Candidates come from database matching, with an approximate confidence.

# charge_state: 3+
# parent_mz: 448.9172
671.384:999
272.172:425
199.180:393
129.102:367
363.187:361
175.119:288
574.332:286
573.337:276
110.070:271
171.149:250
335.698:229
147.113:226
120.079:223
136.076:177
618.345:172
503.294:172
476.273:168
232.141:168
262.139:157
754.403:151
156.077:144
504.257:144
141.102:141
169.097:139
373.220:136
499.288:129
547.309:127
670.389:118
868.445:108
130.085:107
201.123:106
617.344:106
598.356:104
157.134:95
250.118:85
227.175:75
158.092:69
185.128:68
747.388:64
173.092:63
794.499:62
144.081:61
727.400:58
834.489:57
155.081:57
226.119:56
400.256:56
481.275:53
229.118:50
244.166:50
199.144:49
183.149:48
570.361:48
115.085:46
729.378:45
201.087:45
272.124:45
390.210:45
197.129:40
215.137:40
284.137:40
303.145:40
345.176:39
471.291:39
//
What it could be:
  KLAEGVEAAITDK	firm, 99%
Mods: none
Calculated monoisotopic mass: 1343.7296 Da
Mass error: +0.1 ppm
Backbone bonds with an ion: 8 of 12
Measured neutral mass: 1343.730 Da
Order taken from the database: K1-G5
Assigned peaks: 147.113 [y(1)], 262.139 [y(2)], 363.187 [y(3)], 476.273 [y(4)], 547.309 [y(5)], 618.345 [y(6)], 747.388 [y(7)], 499.288 [b(5)], 598.356 [b(6)], 727.400 [b(7)], 129.102 [y(1)-H2O], 130.085 [y(1)-NH3], 345.176 [y(3)-H2O], 173.092 [y(3)-H2O²⁺], 729.378 [y(7)-H2O], 481.275 [b(5)-H2O], 471.291 [a(5)], 570.361 [a(6)], 272.124 [internal-EAA]

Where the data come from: The study's record names Spodoptera frugiperda and Trichoplusia ni. The digest was prepared with trypsin. Processing: isotope clusters collapsed and converted to charge 1; other peaks left as measured.